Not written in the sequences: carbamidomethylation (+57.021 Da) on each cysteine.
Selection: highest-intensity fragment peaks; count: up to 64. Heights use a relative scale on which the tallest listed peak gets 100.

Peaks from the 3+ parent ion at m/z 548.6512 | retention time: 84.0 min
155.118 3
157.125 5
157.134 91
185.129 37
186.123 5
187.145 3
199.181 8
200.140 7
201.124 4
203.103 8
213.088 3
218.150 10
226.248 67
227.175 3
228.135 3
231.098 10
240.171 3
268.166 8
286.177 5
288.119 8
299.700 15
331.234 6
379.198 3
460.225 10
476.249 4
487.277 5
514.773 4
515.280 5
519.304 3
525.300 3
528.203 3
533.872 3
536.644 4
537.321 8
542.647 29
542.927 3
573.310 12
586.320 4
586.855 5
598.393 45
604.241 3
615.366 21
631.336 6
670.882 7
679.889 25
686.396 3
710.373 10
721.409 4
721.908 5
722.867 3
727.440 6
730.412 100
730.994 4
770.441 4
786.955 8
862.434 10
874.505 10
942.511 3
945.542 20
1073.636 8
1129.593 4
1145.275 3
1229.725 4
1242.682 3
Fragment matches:
- 730.412: y14++
- 157.134: a2
- 598.393: y6
- 185.129: b2
- 542.647: prec-H2O+++
- 679.889: y13++
- 615.366: y12++
- 945.542: y9
- 299.700: y6++
- 218.150: y2
- 874.505: y8
- 231.098: internal TE
- 268.166: b3-H2O
- 199.181: internal LL-CO
- 537.321: y10++
- 1073.636: y10
- 786.955: y15++
- 203.103: internal TE-CO
- 288.119: internal TEG
- 200.140: y2-H2O
- 670.882: y13-H2O++
- 331.234: y3
- 727.440: y7
- 487.277: y14+++
- 721.908: y14-H2O++ isotope
- 586.855: y11++
- 286.177: b3
- 476.249: internal KAFE
- 770.441: b8
- 1229.725: y12
- 201.124: y2-NH3
- 514.773: b10-H2O++
- 721.409: y14-H2O++
- 227.175: internal LL
- 213.088: internal TE-H2O
Assignment: ALTEGVKAFEPGLLAK (confident)
PTMs: none | Molecular formula: C76H126N18O22 | Theoretical neutral mass: 1642.9294 Da | Matched intensity: 73%

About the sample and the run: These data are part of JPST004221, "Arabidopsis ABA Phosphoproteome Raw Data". The sample material stems from Arabidopsis thaliana. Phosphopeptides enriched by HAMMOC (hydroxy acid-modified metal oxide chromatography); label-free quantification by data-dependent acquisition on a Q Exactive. The peptides result from digestion with trypsin. Mass spectrometer: Q Exactive. Fragmentation method: HCD.